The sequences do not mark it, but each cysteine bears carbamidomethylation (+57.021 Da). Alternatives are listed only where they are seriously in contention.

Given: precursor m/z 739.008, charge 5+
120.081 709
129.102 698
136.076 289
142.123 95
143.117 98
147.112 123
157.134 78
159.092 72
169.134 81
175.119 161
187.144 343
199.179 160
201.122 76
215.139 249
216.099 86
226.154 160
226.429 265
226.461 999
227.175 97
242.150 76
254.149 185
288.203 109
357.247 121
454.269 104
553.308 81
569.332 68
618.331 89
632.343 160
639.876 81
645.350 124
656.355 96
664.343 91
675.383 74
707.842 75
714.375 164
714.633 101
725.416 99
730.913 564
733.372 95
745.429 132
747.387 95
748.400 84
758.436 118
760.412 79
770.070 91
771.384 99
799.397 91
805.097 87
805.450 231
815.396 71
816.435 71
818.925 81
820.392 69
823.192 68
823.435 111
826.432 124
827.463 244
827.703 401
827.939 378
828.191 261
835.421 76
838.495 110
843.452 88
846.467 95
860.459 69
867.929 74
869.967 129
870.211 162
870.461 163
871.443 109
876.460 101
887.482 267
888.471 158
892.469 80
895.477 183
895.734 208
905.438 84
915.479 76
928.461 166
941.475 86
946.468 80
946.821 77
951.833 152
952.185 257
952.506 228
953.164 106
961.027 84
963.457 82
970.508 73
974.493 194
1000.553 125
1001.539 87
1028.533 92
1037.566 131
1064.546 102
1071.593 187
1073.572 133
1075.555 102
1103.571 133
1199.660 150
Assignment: LTGIPKDLPETLNELHLDHNKIQAIELEDLLR
Conf.: 90%
Close rivals: -
Mods: none
Formula: C164H272N44O52
Calculated mass: 3689.9992 Da
Explained intensity: 20%
Bond coverage: 14 of 31
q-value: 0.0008
Protein match: Biglycan (BGN, P21810)
Residues: 220-251
Protein's organism: Homo sapiens
Residues the ladder does not order: L1-T2, G3-D7, P9-E10, T11-L12, N13-D18, H19-I22, E28-L30
Fragment matches: [(175.12, "y1"), (288.20, "y2"), (645.35, "y5"), (758.44, "y6"), (887.48, "y7"), (1000.55, "y8"), (1071.59, "y9"), (1199.66, "y10"), (846.47, "y14^2"), (805.10, "y20^3"), (876.46, "y22^3"), (951.83, "y24^3"), (215.14, "b2"), (725.42, "b7"), (838.50, "b8"), (639.88, "b12^2"), (870.46, "y7-NH3"), (895.48, "y15-NH3^2"), (254.15, "b3-H2O"), (187.14, "a2")]

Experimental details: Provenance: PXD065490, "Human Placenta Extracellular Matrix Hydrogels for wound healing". organism=Homo sapiens. Sample conditions: material: decellularized placental extracellular matrix. Digestion was done with trypsin. The spectra were recorded on Orbitrap Exploris 480.